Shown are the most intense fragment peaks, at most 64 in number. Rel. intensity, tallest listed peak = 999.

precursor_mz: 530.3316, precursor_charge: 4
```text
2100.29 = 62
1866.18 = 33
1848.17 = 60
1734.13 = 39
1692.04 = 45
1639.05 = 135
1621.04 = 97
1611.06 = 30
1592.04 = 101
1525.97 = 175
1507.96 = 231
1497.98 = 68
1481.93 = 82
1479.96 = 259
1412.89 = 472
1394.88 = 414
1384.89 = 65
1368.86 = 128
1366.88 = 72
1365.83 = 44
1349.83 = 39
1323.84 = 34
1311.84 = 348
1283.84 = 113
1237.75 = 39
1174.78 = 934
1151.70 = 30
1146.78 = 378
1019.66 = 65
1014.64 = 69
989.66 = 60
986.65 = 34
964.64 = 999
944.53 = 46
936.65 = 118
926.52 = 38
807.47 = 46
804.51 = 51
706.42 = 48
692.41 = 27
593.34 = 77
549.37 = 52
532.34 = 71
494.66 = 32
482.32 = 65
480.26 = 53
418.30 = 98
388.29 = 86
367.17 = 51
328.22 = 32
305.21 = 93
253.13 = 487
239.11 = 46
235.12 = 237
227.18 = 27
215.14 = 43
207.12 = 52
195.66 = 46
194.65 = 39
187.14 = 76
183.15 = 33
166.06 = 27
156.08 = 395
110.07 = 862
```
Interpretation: (+304.21)-INK(+304.21)PIHTIILNPH, very strong, 99%
Modified residues: a TMTpro tag on the N-terminus and a TMTpro tag on K3 | Molecular formula: C86[13C]14H166N22[15N]4O23 | Calculated monoisotopic mass: 2117.2970 Da | Cleavages seen: 11 of 12 | Source protein: Calcium/calmodulin-dependent protein kinase type II subunit delta (Camk2d, P15791) | Residues: 440-452 | Neutral mass: 2117.297 Da | Peptide ends: one end was not made by the enzyme
Matched peaks: imm(H) 110.07 | y1 156.08 | internal TI-CO 187.14 | internal TI 215.14 | internal II 227.18 | y2-H2O 235.12 | internal HT 239.11 | y2 253.13 | intact tag 305.21 | internal TII 328.22 | y3 367.17 | b1 418.30 | y4 480.26 | b2 532.34 | y5 593.34 | y6 706.42 | y7 807.47 | y8-H2O 926.52 | a3 936.65 | y8 944.53 | b3 964.64 | a5 1146.78 | b5 1174.78 | a6 1283.84 | b6 1311.84 | a7 1384.89 | b7-H2O 1394.88 | b7 1412.89 | a8 1497.98 | b8-H2O 1507.96 | b8 1525.97 | a9 1611.06 | b9-H2O 1621.04 | b9 1639.05 | b10-H2O 1734.13 | b11-H2O 1848.17 | b11 1866.18

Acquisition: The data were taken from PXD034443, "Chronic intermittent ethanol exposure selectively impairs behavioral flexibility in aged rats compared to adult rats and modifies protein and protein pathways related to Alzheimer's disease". Organism: Rattus norvegicus. Recorded for this sample: material: hippocampus; time: young adult (8 weeks old at start); tmt mix: ethanol gavage and water gavage rats; fraction: 21. The peptides result from digestion with trypsin. Tandem mass spectra were obtained on Q Exactive HF.